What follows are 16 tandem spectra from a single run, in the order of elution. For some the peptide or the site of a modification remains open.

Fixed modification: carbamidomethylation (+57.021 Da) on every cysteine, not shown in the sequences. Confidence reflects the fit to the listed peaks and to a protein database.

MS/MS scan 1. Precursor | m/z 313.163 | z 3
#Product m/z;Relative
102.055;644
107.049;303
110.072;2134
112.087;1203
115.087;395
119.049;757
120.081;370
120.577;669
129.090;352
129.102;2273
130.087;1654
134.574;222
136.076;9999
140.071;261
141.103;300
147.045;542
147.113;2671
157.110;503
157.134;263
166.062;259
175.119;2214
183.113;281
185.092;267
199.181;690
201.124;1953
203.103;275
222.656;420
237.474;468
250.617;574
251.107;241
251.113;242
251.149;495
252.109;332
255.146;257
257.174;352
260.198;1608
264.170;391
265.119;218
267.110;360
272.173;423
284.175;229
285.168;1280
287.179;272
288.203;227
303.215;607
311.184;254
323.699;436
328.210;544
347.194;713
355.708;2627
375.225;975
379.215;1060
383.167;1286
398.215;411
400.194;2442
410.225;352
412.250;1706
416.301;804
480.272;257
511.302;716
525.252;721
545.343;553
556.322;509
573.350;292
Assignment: RQDYDLK
Conf.: firm, 98%
Modifications: none
Formula: C40H64N12O14
Labelled peaks:
136.076,imm(Y)
147.113,y1
400.194,b3
129.102,y1-H2O
130.087,y1-NH3
260.198,y2
383.167,b3-NH3
285.168,b2
112.087,imm(R-NH3)
375.225,y3
257.174,a2
134.574,b2-NH3^2

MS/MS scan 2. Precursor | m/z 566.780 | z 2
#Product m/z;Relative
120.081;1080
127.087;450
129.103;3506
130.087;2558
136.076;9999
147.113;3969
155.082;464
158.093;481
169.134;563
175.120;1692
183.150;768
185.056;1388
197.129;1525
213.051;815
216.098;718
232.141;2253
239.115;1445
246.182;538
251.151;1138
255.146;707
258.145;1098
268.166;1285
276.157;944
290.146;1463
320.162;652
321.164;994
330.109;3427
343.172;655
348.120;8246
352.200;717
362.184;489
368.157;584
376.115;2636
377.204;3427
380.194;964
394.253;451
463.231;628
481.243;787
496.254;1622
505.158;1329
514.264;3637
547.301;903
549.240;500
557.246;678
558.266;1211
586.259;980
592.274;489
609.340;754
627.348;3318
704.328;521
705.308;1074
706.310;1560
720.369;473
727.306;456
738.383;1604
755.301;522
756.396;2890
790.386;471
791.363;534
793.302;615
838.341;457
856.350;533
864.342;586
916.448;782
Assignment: RADQDQFPR
Conf.: good, 90%
Modifications: none
Formula: C47H73N17O16
Labelled peaks:
175.120,y1
558.266,p-NH3^2
120.081,imm(F)
586.259,b5
547.301,y4
255.146,y2-NH3
343.172,b3
158.093,y1-NH3
790.386,y6

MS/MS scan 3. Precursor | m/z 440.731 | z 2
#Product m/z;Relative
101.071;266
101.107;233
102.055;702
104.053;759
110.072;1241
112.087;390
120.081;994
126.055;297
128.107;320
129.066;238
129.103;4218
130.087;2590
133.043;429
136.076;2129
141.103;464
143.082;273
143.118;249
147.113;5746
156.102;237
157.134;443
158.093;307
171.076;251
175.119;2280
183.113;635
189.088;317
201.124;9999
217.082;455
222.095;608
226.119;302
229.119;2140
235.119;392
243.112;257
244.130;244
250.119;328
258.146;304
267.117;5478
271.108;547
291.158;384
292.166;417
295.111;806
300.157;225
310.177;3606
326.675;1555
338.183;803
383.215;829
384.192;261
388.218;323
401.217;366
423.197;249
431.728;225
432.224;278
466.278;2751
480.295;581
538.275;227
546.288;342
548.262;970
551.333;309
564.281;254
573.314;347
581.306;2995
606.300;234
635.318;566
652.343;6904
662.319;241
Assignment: DLADKYR
Conf.: firm, 99%
Modifications: none
Formula: C38H61N11O13
Labelled peaks:
201.124,a2
652.343,y5
581.306,y4
466.278,y3
175.119,y1
229.119,b2
136.076,imm(Y)
326.675,y5^2
383.215,y6^2
338.183,y2
635.318,y5-NH3
292.166,int(KY)
112.087,imm(R-NH3)
291.158,y4^2
158.093,y1-NH3
564.281,y4-NH3
244.130,int(DK)
101.107,imm(K)
431.728,p-H2O^2
300.157,b3

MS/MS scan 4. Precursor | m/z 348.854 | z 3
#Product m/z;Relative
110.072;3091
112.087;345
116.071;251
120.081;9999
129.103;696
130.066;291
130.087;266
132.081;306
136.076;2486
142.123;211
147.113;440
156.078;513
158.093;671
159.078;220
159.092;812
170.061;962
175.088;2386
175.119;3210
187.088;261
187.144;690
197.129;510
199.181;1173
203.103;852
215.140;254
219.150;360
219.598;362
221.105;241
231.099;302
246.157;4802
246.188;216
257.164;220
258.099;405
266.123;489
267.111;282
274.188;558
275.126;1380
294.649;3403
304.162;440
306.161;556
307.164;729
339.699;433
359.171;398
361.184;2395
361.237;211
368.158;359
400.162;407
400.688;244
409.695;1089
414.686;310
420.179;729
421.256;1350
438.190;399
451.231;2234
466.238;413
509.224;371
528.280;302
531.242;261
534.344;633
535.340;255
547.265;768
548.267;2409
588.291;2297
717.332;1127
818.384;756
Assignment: LLTEHFER
Conf.: firm, 99%
Modifications: none
Formula: C47H73N13O14
Labelled peaks:
120.081,imm(F)
294.649,y4^2
175.119,y1
110.072,imm(H)
588.291,y4
451.231,y3
199.181,a2
717.332,y5
409.695,y6^2
203.103,int(TE-CO)
818.384,y6
187.144,int(LT-CO)
158.093,y1-NH3
197.129,int(LT-H2O)
304.162,y2
466.238,y7^2
359.171,y5^2
368.158,int(TEH)
112.087,imm(R-NH3)
231.099,int(TE)
267.111,int(EH)
215.140,int(LT)
400.688,y6-H2O^2
Looks chimeric with: HHYALFVR (3+, m/z 348.19): y2 274.188, b2 275.126, y3 421.256, b3 438.190, b4 509.224, y4 534.344

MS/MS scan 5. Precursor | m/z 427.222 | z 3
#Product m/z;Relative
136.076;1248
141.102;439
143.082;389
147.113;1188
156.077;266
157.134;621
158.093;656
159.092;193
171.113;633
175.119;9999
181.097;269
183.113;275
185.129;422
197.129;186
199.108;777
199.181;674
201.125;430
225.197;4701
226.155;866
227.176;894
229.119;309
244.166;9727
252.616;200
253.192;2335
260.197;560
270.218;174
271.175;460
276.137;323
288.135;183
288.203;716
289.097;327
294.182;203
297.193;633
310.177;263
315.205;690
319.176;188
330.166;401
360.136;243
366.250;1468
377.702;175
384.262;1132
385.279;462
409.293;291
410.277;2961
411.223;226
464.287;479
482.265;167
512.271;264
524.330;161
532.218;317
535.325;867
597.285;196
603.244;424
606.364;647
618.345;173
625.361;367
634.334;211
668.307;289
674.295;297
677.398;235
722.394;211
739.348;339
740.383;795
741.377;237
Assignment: DKCGAAAAAGFLK
Conf.: good, 90%
Modifications: only the fixed ones
Formula: C55H90N16O17S
Labelled peaks:
147.113,y1
535.325,y5
606.364,y6
260.197,y2
464.287,y4
532.218,b5
674.295,b7
677.398,y7

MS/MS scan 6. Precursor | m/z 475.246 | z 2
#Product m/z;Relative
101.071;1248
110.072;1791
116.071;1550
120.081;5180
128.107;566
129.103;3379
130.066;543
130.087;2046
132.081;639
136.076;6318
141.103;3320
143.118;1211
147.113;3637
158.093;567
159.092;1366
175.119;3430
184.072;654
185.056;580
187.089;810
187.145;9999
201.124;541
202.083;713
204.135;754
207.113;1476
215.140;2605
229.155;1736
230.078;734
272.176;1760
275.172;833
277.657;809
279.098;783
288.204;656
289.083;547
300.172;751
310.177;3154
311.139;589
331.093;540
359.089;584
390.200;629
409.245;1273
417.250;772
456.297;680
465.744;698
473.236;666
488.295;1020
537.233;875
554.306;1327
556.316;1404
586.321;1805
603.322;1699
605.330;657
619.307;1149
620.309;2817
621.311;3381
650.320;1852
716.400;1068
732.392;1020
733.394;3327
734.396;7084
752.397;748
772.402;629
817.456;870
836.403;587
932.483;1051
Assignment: LWIM(+15.99)DAGK
Conf.: good, 90%
Modifications: oxidation on M4
Formula: C43H68N10O12S
Labelled peaks:
147.113,y1
129.103,y1-H2O
130.087,y1-NH3
650.320,y6
586.321,y6-CH4SO
272.176,a2
159.092,imm(W)
537.233,y5
275.172,y3
187.089,y4-NH3^2
204.135,y2
300.172,b2
473.236,y5-CH4SO
390.200,y4
772.402,y7-CH4SO
836.403,y7

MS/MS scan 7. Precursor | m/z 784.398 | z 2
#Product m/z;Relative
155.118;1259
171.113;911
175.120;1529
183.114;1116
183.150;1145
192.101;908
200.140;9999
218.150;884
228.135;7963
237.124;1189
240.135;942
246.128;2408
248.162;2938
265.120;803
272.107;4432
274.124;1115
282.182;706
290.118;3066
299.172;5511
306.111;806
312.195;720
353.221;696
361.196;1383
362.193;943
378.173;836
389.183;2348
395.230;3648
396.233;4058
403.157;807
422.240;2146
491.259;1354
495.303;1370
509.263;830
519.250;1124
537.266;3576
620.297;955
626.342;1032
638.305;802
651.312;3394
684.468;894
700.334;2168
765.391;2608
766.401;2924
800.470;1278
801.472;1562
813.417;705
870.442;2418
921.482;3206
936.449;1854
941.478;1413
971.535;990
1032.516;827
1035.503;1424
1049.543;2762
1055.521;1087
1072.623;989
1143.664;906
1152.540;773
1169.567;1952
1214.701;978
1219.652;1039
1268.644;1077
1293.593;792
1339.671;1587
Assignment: AGGYGIQGVGGTFVER
Conf.: good, 90%
Modifications: none
Formula: C69H106N20O22
Labelled peaks:
921.482,y9
1049.543,y10
765.391,y7
175.120,y1
1219.652,y12
1032.516,y10-NH3

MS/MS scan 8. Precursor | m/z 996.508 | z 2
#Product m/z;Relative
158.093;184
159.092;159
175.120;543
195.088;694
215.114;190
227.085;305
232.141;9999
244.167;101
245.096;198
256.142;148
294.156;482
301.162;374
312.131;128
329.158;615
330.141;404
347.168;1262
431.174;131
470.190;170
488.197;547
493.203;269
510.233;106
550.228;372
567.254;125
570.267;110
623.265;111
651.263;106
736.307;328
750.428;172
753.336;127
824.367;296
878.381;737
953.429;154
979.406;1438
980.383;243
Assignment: GHVFEESQVAGTPM(+15.99)FIVK
Conf.: tentative, 60%
Next best: anything else, tentative, 40%
Labelled peaks:
195.088,b2
294.156,b3
750.428,y6
570.267,b5

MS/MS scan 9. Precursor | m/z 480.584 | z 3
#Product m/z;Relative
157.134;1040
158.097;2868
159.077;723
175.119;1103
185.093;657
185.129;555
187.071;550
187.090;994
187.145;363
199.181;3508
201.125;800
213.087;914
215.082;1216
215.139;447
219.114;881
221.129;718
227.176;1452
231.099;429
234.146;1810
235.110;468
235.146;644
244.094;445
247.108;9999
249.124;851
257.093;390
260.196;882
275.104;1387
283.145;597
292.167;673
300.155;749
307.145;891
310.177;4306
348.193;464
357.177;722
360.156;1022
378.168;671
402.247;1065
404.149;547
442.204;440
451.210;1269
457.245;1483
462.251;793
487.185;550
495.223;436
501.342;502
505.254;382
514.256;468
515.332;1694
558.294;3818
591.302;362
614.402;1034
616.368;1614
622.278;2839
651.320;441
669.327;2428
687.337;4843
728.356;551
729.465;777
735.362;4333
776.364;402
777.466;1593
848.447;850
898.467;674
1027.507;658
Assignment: ADIIEGLHELDSK
Conf.: good, 90%
Modifications: none
Formula: C62H102N16O23
Labelled peaks:
234.146,y2
462.251,y4
300.155,b3
159.077,a2
898.467,y8
1027.507,y9
728.356,y6
187.071,b2
514.256,y9^2
505.254,y9-H2O^2
591.302,y5

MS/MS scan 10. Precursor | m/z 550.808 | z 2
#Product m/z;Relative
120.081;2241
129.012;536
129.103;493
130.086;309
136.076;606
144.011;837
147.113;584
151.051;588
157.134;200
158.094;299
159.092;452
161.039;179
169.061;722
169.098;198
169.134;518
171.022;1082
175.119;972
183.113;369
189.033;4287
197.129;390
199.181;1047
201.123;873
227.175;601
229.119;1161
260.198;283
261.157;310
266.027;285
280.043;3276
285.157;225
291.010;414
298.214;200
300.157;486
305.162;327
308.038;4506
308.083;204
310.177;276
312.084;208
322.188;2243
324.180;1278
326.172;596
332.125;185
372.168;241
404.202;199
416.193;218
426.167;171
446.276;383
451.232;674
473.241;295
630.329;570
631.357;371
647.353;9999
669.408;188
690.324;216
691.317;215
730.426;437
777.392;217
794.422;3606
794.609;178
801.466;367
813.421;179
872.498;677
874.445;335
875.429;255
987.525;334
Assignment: LDAAVNAWLK
Conf.: good, 90%
Modifications: none
Formula: C51H81N13O14
Labelled peaks:
229.119,b2
201.123,a2
872.498,y8
147.113,y1
129.103,y1-H2O
300.157,b3
159.092,imm(W)
730.426,y6
446.276,y3
631.357,y5
801.466,y7
987.525,y9
130.086,y1-NH3
260.198,y2

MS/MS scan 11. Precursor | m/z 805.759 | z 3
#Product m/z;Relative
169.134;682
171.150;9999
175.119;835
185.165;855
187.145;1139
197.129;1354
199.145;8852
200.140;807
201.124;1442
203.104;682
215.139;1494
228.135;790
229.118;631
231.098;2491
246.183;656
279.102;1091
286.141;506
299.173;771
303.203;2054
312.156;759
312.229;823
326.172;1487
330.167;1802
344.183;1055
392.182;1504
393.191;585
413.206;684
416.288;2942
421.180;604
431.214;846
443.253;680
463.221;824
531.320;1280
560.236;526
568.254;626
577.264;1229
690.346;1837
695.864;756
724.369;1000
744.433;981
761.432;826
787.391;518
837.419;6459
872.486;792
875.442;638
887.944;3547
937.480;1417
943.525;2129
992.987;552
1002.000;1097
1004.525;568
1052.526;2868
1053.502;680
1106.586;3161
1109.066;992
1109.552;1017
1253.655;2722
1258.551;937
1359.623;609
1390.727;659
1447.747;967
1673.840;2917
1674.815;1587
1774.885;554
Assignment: VVITEVTPEGHFYAQNVDLGVK
Conf.: firm, 99%
Modifications: none
Formula: C110H171N27O34
Labelled peaks:
171.150,a2
199.145,b2
837.419,y15^2
887.944,y16^2
1106.586,y10
416.288,y4
1673.840,y15
1052.526,y19^2
1253.655,y11
231.098,int(TE)
943.525,y9
303.203,y3
330.167,int(TEV)
215.139,int(IT)
326.172,int(ITE-H2O)
201.124,int(VT)
937.480,y17^2
197.129,int(IT-H2O)
531.320,y5
187.145,int(IT-CO)
1002.000,y18^2
344.183,int(ITE)
724.369,y13^2
1109.066,y20^2
744.433,y7
1447.747,y13
431.214,int(TEVT)
312.229,b3
872.486,y8
312.156,int(TEV-H2O)
695.864,y12^2
203.104,int(TE-CO)
443.253,int(VITE)
1390.727,y12
246.183,y2
229.118,int(EV)
568.254,int(PEGHF)
1774.885,y16
992.987,y18-H2O^2
286.141,int(DLG)

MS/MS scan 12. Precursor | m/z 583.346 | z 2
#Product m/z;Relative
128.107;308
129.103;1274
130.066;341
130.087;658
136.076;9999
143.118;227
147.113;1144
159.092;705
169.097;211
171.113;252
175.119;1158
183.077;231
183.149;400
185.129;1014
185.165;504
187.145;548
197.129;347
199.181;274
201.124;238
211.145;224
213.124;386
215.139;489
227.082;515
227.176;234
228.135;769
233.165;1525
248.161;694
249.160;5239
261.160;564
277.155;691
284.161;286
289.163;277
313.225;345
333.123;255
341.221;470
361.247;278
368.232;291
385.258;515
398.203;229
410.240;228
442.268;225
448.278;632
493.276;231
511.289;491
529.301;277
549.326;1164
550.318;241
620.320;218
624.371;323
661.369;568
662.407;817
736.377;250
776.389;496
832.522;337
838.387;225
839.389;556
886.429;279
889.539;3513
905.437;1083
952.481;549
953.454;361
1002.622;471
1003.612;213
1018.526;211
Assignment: YLGGLITSITK
Conf.: firm, 99%
Modifications: none
Formula: C54H92N12O16
Labelled peaks:
136.076,imm(Y)
249.160,a2
889.539,y9
129.103,y1-H2O
549.326,y5
147.113,y1
662.407,y6
228.135,int(LGG)
248.161,y2
277.155,b2
130.087,y1-NH3
448.278,y4
187.145,int(IT-CO)
215.139,int(IT)
1002.622,y10
341.221,int(LGGL)
197.129,int(IT-H2O)
832.522,y8
361.247,y3
199.181,int(LI-CO)
171.113,int(LG)
201.124,int(SI)
227.176,int(LI)
143.118,int(LG-CO)

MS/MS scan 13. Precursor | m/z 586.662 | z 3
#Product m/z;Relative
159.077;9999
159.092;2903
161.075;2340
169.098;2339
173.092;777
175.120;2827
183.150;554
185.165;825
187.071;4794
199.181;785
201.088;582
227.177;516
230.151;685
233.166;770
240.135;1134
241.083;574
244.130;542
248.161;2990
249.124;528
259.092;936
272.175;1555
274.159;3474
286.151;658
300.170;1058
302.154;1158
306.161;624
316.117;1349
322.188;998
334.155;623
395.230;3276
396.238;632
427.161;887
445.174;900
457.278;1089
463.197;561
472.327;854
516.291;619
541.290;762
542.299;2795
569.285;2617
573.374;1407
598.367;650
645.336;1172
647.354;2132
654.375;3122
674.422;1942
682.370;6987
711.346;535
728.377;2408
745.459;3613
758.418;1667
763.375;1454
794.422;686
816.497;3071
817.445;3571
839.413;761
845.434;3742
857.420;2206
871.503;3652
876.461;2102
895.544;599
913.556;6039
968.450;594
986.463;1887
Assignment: REPWLYPAATTALIR
Conf.: firm, 99%
Modifications: none
Formula: C82H128N22O21
Labelled peaks:
682.370,b5
913.556,y9
845.434,b6
745.459,y7
654.375,a5
816.497,y8
159.092,imm(W)
175.120,y1
569.285,b4
674.422,y6
573.374,y5
240.135,int(PAA)
457.278,y9^2
472.327,y4
541.290,a4
286.151,b2
895.544,y9-H2O
244.130,int(AAT)
Looks chimeric with: DAEEWFFTK (2+, m/z 586.77): b2 187.071, y2 248.161, b3 316.117, y3 395.230, y4 542.299, y5 728.377, y6 857.420, y7 986.463

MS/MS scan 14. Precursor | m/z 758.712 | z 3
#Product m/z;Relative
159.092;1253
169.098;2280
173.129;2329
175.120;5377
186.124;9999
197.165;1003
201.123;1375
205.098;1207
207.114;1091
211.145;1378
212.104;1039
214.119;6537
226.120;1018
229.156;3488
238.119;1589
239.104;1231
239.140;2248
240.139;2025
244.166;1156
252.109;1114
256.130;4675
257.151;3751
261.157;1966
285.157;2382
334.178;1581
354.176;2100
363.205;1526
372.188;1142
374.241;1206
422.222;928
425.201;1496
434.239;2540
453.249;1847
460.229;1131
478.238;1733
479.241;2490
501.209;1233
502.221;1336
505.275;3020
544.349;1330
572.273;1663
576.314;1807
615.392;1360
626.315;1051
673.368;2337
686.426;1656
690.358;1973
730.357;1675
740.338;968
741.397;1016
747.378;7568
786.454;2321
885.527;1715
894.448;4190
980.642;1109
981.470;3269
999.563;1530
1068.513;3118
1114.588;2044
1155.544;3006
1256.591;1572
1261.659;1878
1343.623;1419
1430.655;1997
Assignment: ATGIDPAGPCFSNSLIQEQIR
Conf.: tentative, 60%
Next best: anything else, tentative, 40%
Labelled peaks:
175.120,y1
673.368,y5
786.454,y6
626.315,b7
212.104,b3-H2O

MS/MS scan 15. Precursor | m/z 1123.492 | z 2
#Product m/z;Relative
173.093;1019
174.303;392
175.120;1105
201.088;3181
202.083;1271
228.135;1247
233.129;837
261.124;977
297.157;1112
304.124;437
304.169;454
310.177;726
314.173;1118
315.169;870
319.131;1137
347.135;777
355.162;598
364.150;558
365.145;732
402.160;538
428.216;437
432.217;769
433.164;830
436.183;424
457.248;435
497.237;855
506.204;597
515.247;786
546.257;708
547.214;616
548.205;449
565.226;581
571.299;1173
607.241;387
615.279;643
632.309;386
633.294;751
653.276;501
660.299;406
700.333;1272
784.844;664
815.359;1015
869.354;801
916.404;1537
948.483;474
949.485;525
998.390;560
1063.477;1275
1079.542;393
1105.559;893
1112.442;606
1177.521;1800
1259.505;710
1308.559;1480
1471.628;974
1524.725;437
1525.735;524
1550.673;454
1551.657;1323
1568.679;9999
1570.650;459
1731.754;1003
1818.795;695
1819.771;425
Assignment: AEINSYPYMNFTDENFYK
Conf.: firm, 99%
Modifications: none
Formula: C103H140N22O33S
Labelled peaks:
1568.679,y12
201.088,b2
1177.521,y9
916.404,y7
1308.559,y10
1551.657,y12-NH3
1063.477,y8
700.333,y5
202.083,int(NS)
228.135,int(IN)
314.173,b3
297.157,int(INS-H2O)
173.093,a2
815.359,y6
1731.754,y13
261.124,int(YP)
1471.628,y11
315.169,int(INS)
497.237,b5-H2O
233.129,int(YP-CO)
515.247,b5
347.135,int(NSY-H2O)
365.145,int(NSY)
310.177,y2
784.844,y12^2
364.150,int(FTD)
653.276,int(PYMNF)
1550.673,y12-H2O
428.216,b4
457.248,y3
660.299,b6-H2O

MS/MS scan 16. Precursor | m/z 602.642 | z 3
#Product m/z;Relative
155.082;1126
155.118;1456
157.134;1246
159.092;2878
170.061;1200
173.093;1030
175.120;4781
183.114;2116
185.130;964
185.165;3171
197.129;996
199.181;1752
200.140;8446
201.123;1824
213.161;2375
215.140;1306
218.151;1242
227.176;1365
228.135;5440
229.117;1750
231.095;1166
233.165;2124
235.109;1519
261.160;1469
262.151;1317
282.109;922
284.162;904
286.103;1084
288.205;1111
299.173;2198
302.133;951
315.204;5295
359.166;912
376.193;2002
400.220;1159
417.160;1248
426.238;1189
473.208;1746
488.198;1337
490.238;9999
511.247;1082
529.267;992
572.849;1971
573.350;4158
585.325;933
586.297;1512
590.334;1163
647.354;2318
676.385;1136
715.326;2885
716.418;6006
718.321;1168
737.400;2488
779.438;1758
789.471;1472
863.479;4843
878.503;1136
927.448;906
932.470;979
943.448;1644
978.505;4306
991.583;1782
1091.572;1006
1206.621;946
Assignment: NLATEADIDFLLNNSR
Conf.: firm, 99%
Modifications: none
Formula: C77H124N22O28
Labelled peaks:
490.238,y4
200.140,a2
716.418,y6
228.135,b2
863.479,y7
175.120,y1
978.505,y8
715.326,b7
299.173,b3
233.165,int(FL-CO)
376.193,y3
201.123,int(DI-CO)
199.181,int(LL-CO)
229.117,int(DI)
473.208,y4-NH3
943.448,b9
586.297,y5-NH3
261.160,int(FL)
227.176,int(LL)
262.151,y2
157.134,int(LA-CO)
400.220,b4
155.082,int(AT-H2O)
511.247,b5-H2O
173.093,int(AT)
1091.572,y9
529.267,b5
185.130,int(LA)
1206.621,y10
359.166,y3-NH3

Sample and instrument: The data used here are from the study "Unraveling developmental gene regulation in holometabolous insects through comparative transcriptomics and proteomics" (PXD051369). The sample analysed here came from Bombyx mori. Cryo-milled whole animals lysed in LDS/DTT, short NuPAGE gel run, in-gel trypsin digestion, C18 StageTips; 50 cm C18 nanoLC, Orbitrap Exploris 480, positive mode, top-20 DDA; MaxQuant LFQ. Proteins were digested with trypsin. Instrument: Orbitrap Exploris 480; fragmentation: HCD.